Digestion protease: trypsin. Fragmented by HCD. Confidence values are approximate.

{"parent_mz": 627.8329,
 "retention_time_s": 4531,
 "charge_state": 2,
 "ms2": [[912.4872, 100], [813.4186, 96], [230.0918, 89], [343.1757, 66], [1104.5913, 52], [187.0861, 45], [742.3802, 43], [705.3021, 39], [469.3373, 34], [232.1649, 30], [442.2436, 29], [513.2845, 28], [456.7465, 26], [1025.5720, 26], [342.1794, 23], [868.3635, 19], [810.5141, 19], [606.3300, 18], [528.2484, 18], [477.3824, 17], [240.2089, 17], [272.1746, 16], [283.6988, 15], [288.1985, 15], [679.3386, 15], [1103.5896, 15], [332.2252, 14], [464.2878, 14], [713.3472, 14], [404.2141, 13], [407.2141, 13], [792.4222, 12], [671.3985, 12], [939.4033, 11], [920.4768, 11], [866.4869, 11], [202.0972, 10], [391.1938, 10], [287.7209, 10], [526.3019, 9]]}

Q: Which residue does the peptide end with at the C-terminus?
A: That is arginine (R).

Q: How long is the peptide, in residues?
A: It has 10 residues.

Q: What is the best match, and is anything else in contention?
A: (carb)-WIVALTHSER
P(correct): 99%

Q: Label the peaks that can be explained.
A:
m/z 202.0972: a1
m/z 230.0918: b1
m/z 343.1757: b2
m/z 391.1938: y3
m/z 407.2141: y7 2+
m/z 442.2436: b3
m/z 456.7465: y8 2+
m/z 513.2845: b4
m/z 528.2484: y4
m/z 742.3802: y6
m/z 813.4186: y7
m/z 912.4872: y8
m/z 1025.5720: y9